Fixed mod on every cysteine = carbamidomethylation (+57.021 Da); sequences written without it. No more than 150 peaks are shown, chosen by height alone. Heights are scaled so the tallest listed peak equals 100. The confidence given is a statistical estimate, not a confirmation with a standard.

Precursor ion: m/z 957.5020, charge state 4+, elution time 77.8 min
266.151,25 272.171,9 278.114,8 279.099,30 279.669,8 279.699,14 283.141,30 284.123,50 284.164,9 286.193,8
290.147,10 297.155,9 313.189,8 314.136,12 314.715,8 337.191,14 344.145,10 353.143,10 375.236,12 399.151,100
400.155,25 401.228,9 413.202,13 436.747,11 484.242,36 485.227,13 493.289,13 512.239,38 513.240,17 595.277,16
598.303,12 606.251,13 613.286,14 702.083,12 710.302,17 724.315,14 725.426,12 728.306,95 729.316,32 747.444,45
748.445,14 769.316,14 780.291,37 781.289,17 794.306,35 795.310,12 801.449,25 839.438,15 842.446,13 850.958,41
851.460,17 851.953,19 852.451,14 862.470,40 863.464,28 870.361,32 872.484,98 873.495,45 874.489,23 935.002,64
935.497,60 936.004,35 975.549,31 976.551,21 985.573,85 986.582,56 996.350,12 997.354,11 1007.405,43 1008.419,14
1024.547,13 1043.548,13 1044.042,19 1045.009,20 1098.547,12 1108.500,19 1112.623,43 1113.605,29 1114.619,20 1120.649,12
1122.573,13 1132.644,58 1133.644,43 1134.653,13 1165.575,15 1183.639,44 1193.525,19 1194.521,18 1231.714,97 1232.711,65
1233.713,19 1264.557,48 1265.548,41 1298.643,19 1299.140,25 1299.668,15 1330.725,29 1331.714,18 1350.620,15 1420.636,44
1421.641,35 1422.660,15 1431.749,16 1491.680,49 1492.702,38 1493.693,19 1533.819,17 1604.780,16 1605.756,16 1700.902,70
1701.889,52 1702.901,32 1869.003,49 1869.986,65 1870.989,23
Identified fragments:
375.236,y3 +LSR
747.444,y7
862.470,y8 +D
975.549,y9 +L
1112.623,y10 +H
1183.639,y11 +A
1330.725,y12 +F
1431.749,y13 +T
1700.902,y16 +PAT
850.958,y16²⁺
1869.003,y18 +PA
935.002,y18²⁺
1298.643,y25²⁺
337.191,b7²⁺
801.449,b8 +Q
401.228,b8²⁺
872.484,b9 +A
436.747,b9²⁺
985.573,b10 +I
493.289,b10²⁺
1132.644,b11 +F
1231.714,b12 +V
279.669,y5-NH3²⁺
842.446,y16-NH3²⁺
266.151,internal PAP
284.123,internal PAD
313.189,internal QAI
314.136,internal TDP
344.145,internal DDL
399.151,internal PADD
512.239,internal PADDL
613.286,internal PADDLT
400.155,internal PADD M+1
513.240,internal PADDL M+1
748.445,y7 M+1
851.460,y16²⁺ M+1
873.495,b9 M+1
935.497,y18²⁺ M+1
936.004,y18²⁺ M+2
976.551,y9 M+1
986.582,b10 M+1
1133.644,b11 M+1
1134.653,b11 M+2
1232.711,b12 M+1
1233.713,b12 M+2
1299.140,y25²⁺ M+1
Peptide call: KGSITSVQAIFVPADDLTDPAPATTFAHLDATTVLSR
Certainty: probable
Modified residues: none | Formula: C170H272N44O56 | Theoretical neutral mass: 3825.9789 Da | Protein's organism: Elysia crispata | Order not shown by the fragments: K1-V7, P13-D19, P20-A21, P22-T24, A31-V34, L35-R37

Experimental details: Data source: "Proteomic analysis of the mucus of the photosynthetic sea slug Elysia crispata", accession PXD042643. The material is from Elysia crispata. Mucus extracted in Tris/urea/SDS buffer, reduced, alkylated, acetone-precipitated; SDS-PAGE, in-gel trypsin digestion; nanoLC (EASY-Spray C18, 120 min gradient) on Q Exactive Orbitrap MS/MS. Recorded for this sample: material: mucus; time: adult. The peptides come from proteins digested with trypsin. Mass spectrometer Q Exactive, fragmentation HCD.